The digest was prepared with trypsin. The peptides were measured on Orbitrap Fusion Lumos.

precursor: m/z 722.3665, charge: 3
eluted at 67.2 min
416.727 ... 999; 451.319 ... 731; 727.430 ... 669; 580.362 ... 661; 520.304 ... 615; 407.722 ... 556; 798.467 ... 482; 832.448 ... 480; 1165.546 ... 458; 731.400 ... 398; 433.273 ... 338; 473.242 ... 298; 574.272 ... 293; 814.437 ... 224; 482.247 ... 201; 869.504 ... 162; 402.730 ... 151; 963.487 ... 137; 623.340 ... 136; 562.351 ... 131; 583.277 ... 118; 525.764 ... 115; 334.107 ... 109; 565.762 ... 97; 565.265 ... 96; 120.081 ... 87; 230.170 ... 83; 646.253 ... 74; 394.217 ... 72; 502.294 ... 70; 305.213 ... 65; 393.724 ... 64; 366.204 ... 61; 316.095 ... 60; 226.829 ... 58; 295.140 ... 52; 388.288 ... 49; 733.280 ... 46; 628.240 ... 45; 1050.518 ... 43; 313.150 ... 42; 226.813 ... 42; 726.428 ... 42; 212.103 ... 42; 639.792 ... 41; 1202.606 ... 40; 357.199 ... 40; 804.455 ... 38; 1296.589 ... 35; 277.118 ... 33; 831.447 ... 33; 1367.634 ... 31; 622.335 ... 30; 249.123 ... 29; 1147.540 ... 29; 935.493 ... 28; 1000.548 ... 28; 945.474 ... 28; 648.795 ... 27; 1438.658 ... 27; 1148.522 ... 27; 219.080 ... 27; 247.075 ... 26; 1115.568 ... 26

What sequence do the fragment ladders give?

The neutral mass is 2164.078 Da for the 3+ precursor at m/z 722.3665.

y fragments, read from the C-terminus, starting with one water and one proton (19.018):
y1 451.319: +432.301 = K(+304.21)
y2 580.362: +129.043 = E
y3 727.430: +147.068 = F
y4 798.467: +71.037 = A
y5 869.504: +71.037 = A
y6 1000.548: +131.044 = M
y7 1115.568: +115.020 = D
y8 1202.606: +87.038 = S
Final y -> MH+: 962.48 = an unresolved gap

b ladder from the N-terminus, baseline proton = 1.007:
b1 433.273: +432.266 = Q with the terminal +304.21
b2 520.304: +87.031 = S
b4 731.400: +211.096 = a gap that could be N + P
b5 832.448: +101.048 = T
b6 963.487: +131.039 = M
b7 1050.518: +87.031 = S
b8 1165.546: +115.028 = D
b9 1296.589: +131.043 = M
b10 1367.634: +71.045 = A
b11 1438.658: +71.024 = A
Last b -> MH+ - H2O (whole peptide): 708.42 = an unresolved gap

These steps get as far as (+304.21)-QS[gap 211.096]TMSDMAAFEK(+304.21), leaving the gaps open.

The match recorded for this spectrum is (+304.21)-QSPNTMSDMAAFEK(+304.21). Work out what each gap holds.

- PN: calculated 211.096, observed 211.096
Whole peptide: calculated 2164.079 Da, measured 2164.078.

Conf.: 99%
Peak identities:
m/z 451.319: y1
m/z 727.430: y3
m/z 580.362: y2
m/z 520.304: b2
m/z 798.467: y4
m/z 832.448: b5
m/z 1165.546: b8
m/z 731.400: b4
m/z 433.273: b1
m/z 814.437: b5-H2O
m/z 869.504: y5
m/z 963.487: b6
m/z 562.351: y2-H2O
m/z 334.107: MSD internal
m/z 120.081: imm. F
m/z 646.253: PNTMSD internal
m/z 502.294: b2-H2O
m/z 305.213: whole tag
m/z 316.095: MSD-H2O internal
m/z 295.140: PNT-H2O internal
m/z 1050.518: b7
m/z 313.150: PNT internal
m/z 212.103: PN internal
m/z 1202.606: y8
m/z 804.455: a5
m/z 1296.589: b9
m/z 277.118: FE internal
m/z 1367.634: b10
m/z 249.123: FE-CO internal
m/z 1147.540: b8-H2O
m/z 935.493: a6
m/z 1000.548: y6
m/z 945.474: b6-H2O
m/z 1438.658: b11
m/z 1148.522: b8-NH3
m/z 219.080: MS internal
m/z 247.075: DM internal
m/z 1115.568: y7